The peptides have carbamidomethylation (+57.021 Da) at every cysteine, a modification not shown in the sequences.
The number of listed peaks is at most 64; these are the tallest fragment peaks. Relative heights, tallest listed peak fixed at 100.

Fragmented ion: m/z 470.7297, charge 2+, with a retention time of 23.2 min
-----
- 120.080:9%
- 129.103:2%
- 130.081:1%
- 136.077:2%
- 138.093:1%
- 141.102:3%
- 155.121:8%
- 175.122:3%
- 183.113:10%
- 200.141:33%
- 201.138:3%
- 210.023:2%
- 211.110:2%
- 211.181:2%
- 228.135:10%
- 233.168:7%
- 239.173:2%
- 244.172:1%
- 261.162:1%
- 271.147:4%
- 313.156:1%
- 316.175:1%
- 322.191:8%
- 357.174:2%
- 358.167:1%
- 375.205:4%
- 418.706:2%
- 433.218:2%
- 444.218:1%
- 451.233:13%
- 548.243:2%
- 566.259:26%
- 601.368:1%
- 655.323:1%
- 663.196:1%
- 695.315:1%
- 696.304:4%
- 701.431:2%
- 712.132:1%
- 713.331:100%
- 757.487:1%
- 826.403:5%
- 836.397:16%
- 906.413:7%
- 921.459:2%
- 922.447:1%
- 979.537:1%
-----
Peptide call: NLFDEFR, firm, 99%
Modified residues: none; Elemental formula: C43H61N11O13; Error: -0.2 ppm; Bond coverage: 6 of 6; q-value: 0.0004; From protein: UPF0342 protein BT9727_0768 (BT9727_0768, Q6HMV9); Neutral mass: 939.445 Da
Explained peaks:
m/z 175.12: y1
m/z 322.19: y2
m/z 451.23: y3
m/z 566.26: y4
m/z 713.33: y5
m/z 357.17: y5(2+)
m/z 826.40: y6
m/z 228.14: b2
m/z 375.21: b3
m/z 433.22: y3-18
m/z 548.24: y4-18
m/z 695.32: y5-18
m/z 696.30: y5-17
m/z 211.11: b2-17
m/z 200.14: a2
m/z 233.17: LF-28 internal
m/z 261.16: LF internal
m/z 120.08: immonium F

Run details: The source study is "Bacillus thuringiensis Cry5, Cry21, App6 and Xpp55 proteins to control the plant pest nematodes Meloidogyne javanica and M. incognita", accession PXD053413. Biological source: Bacillus thuringiensis. Protein (10 µg) reduced with DTT, alkylated with iodoacetamide, trypsin digested; nanoLC on C18 (7–40% acetonitrile, 20 min) with data-dependent acquisition on a TripleTOF 6600plus. Digestion protease: trypsin. Spectra from TripleTOF 6600.